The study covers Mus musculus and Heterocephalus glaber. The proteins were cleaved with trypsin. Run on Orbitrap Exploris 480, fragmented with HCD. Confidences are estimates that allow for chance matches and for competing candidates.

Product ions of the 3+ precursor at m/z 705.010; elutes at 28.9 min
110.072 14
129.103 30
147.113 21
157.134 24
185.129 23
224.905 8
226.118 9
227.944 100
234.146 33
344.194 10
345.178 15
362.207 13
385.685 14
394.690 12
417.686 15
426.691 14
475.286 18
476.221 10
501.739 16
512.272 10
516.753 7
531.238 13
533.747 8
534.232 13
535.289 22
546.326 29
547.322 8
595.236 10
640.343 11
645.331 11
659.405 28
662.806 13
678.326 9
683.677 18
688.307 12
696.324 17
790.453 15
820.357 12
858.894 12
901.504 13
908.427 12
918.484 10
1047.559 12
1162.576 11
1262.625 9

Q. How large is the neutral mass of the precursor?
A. The value is 2112.008 Da, the product of (m/z − 1.00728) and 3.

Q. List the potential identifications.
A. GRM(ox)SM(ox)KEVDEQMLAIQSK (firm, 99%)

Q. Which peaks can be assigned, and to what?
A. y2+ = 234.146; y1-H2O+ = 129.103; y5+ = 546.326; y6+ = 659.405; y1+ = 147.113; prec-CH4SO+++ = 683.677; y4+ = 475.286; y3-NH3+ = 345.178; b7-H2O++ = 417.686; y7+ = 790.453; b7++ = 426.691; y3+ = 362.207; b5-CH4SO+ = 531.238; y9+ = 1047.559; y10+ = 1162.576; y3-H2O+ = 344.194; b8++ = 476.221; b5+ = 595.236; b9++ = 533.747